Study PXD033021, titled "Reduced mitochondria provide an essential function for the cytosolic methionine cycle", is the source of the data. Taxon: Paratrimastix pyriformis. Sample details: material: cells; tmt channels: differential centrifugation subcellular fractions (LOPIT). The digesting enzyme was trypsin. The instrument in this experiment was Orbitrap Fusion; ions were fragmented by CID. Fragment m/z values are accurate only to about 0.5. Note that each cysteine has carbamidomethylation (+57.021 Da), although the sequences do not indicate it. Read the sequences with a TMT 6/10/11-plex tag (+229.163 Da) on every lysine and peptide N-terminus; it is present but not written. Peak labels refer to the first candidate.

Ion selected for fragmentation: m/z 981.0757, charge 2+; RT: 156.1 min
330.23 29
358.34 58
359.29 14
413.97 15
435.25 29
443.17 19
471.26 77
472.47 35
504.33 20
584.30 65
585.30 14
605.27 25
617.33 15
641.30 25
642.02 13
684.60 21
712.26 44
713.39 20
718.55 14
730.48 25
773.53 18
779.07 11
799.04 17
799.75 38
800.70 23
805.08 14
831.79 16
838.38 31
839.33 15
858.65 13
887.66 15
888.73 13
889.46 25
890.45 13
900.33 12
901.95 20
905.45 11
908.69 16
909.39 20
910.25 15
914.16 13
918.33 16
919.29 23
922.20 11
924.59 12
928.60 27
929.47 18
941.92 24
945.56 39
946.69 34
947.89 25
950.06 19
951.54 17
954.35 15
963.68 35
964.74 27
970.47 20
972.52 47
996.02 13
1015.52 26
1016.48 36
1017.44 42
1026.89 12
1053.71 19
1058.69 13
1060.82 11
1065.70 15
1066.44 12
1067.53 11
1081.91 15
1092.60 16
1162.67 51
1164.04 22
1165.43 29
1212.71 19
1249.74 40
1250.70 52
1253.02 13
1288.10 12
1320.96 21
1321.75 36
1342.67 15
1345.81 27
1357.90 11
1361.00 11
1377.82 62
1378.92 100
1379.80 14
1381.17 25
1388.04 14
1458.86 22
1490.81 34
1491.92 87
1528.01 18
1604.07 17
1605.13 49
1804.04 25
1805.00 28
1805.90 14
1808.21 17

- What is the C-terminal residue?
  Arginine (R)

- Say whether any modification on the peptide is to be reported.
  No reportable modification.

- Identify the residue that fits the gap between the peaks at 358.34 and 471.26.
  gap=112.92; residue=leucine or isoleucine (L/I); residue mass=113.08

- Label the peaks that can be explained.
  y3 435.25, y5 605.27, y6 718.55, y9 1015.52, y10 1162.67, y11 1249.74, y13 1377.82, y14 1490.81, y15 1604.07, b1 358.34, b2 471.26, b3 584.30, b4 641.30, b5 712.26, b6 799.75, b7-18 928.60, a1 330.23, a5 684.60, parent-18^2+ 972.52, b1 13C 359.29, b3 13C 585.30, b5 13C 713.39, b6 13C 800.70

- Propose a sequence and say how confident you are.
  1. QLLGASFPSLLGLPYR	0.99

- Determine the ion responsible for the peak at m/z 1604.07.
  The ion at m/z 1604.07 is y15, corresponding to the last 15 residues (LLGASFPSLLGLPYR), charge 1+.

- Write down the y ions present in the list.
  y3, y5, y6, y9, y10, y11, y13, y14 and y15.

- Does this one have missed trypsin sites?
  Zero missed sites.